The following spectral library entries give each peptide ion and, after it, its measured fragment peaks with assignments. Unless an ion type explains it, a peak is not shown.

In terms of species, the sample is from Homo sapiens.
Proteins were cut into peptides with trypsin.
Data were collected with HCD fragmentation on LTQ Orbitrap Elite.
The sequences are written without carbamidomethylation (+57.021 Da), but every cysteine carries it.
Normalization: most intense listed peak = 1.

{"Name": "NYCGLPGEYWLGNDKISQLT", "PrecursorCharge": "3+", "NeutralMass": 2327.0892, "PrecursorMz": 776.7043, "mz_array": [120.065, 136.076, 155.081, 159.092, 215.141, 233.150, 250.119, 278.113, 284.122, 331.145, 438.142, 447.185, 495.166, 580.252, 591.226, 608.247, 633.270, 863.366, 891.366, 918.500, 975.507, 1054.432], "intensity_array": [0.253, 0.534, 0.093, 1.000, 0.082, 0.201, 0.532, 0.117, 0.257, 0.193, 0.145, 0.286, 0.168, 0.223, 0.119, 0.277, 0.222, 0.113, 0.128, 0.105, 0.256, 0.197], "ion": ["y1", "immonium Y", "int. PG", "immonium W", "y2-18", "y2", "a2", "b2", "int. PGE", "int. CGL", "b3", "int. PGEY", "b4", "a5", "b5-17", "b5", "int. PGEYW", "a8", "b8", "y8", "y9", "b9"]}
Estimated confidence: firm, 99%

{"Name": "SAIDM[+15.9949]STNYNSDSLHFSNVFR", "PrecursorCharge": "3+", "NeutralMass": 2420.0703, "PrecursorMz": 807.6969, "mz_array": [120.080, 131.081, 136.075, 159.076, 175.118, 263.069, 322.185, 387.189, 453.735, 622.329, 711.837, 769.403, 793.362, 850.382, 900.924, 906.454, 944.440, 944.936, 1106.564, 1221.585, 1308.623, 1422.670], "intensity_array": [0.328, 0.649, 0.209, 0.337, 0.252, 0.393, 0.206, 0.372, 0.300, 0.653, 0.257, 1.000, 0.272, 0.177, 0.254, 0.912, 0.367, 0.527, 0.373, 0.268, 0.388, 0.363], "ion": ["immonium F", "a2", "immonium Y", "b2", "y1", "int. DM[+15.9949]", "y2", "b4", "y7(2+)", "y5", "y12(2+)", "y6", "y13(2+)", "y14(2+)", "y15(2+)", "y7", "y16(2+)", "y16(2+)+i", "y9", "y10", "y11", "y12"]}
Estimated confidence: firm, 99%